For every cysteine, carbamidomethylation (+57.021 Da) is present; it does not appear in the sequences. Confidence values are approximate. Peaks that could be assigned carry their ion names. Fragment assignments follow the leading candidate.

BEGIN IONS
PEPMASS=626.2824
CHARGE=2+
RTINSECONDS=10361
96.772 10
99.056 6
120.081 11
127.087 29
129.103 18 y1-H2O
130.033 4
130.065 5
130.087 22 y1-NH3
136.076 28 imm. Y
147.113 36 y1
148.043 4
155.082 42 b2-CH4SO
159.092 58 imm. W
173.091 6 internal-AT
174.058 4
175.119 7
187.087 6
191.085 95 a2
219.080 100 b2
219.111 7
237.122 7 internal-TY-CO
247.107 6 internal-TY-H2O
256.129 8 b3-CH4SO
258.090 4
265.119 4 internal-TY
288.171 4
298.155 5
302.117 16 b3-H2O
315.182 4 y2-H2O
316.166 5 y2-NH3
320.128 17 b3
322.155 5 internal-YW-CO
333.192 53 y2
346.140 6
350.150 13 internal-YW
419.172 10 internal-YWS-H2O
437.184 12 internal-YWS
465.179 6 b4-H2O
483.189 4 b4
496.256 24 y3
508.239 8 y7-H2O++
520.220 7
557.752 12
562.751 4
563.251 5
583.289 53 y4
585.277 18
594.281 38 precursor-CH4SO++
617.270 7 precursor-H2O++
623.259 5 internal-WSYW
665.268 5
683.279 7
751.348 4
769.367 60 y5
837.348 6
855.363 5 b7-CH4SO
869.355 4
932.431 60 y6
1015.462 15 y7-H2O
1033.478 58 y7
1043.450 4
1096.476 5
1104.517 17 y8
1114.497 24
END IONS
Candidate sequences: {"M[Oxidation]ATYWSYWK": "99%"}
PTMs: oxidation on M1 | Chemical formula: C61H78N12O15S | Calculated mass: 1250.5430 Da | Share of listed intensity explained: 81% | Backbone bonds with an ion: 8 of 8 | Observed mass: 1250.550 Da | Specificity: one end was not made by the enzyme | Stretches of unproven order: none

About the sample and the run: Proteins were cut into peptides with trypsin. Tandem mass spectra were obtained on Q Exactive by means of HCD fragmentation.